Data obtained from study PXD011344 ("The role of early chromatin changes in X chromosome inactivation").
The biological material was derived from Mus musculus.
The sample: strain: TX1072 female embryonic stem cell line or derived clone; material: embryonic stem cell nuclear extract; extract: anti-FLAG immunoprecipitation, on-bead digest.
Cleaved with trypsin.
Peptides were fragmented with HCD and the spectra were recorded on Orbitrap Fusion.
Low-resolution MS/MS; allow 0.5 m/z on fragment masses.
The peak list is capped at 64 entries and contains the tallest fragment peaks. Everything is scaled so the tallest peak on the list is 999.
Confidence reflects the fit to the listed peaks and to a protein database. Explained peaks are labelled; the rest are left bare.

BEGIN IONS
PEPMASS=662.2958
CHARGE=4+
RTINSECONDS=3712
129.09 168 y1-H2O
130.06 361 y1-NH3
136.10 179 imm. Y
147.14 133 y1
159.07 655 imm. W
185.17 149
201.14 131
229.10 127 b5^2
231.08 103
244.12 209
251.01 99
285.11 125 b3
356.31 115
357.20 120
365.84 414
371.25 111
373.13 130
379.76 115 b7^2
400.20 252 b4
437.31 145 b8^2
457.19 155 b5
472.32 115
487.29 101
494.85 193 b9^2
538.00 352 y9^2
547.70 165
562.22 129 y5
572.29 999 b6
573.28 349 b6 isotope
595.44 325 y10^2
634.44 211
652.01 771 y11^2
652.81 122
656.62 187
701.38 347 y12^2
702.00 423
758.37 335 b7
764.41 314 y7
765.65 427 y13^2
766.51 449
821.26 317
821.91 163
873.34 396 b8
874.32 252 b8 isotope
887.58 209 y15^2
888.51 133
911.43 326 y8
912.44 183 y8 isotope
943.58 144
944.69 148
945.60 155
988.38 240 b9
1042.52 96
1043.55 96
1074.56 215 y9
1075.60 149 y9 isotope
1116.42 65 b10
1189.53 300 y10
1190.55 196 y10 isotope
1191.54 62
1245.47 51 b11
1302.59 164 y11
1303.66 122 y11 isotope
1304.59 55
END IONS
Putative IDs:
- GRADGDWDDQEVLDYFSDKESAK - very high, 99%
Mods: none
Formula: C113H164N30O44
Share of listed intensity explained: 68%
Cleavages seen: 16 of 22
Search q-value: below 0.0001
Source protein: Bcl-2-associated transcription factor 1 (Bclaf1, Q8K019)
Residues the ladder does not order: G1-A3, S17-D18, K19-A22